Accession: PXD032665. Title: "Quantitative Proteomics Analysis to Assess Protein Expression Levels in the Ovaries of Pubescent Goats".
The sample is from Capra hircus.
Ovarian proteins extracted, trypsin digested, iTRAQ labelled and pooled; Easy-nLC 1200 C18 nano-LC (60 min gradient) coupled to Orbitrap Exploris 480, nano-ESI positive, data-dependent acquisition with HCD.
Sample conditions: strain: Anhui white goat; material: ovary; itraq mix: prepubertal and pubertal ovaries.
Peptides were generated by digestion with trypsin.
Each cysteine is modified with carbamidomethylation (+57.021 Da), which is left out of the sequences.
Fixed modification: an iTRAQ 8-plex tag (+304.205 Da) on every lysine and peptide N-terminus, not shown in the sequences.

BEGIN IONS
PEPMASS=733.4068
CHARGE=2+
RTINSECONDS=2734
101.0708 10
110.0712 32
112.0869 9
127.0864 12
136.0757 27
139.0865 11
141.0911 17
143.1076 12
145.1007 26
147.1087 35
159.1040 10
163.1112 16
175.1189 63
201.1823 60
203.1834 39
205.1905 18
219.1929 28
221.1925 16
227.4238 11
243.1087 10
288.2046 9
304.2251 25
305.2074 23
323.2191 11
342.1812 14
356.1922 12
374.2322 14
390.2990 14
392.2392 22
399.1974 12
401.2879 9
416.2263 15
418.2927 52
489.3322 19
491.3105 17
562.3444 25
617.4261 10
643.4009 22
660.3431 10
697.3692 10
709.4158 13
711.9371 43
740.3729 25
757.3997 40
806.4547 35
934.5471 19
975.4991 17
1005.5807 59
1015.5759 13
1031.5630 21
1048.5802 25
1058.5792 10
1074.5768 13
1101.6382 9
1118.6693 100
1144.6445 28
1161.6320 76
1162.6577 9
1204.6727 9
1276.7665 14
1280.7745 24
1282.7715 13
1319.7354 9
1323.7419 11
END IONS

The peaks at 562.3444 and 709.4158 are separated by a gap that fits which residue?
Peak-to-peak difference 147.0714; matches phenylalanine (F), residue mass 147.0684.

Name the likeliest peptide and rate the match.
SVAFPPFPSGR
Confidence: almost certain, 99%

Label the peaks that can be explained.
{"imm(R-NH3)": 112.0869, "y1": 175.1189, "b1": 392.2392, "y4-NH3": 399.1974, "y4": 416.2263, "b2": 491.3105, "b3": 562.3444, "y6": 660.3431, "b4": 709.4158, "y7-NH3": 740.3729, "y7": 757.3997, "y9": 975.4991, "y10": 1074.5768}

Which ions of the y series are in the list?
y1, y4, y6, y7, y9 and y10.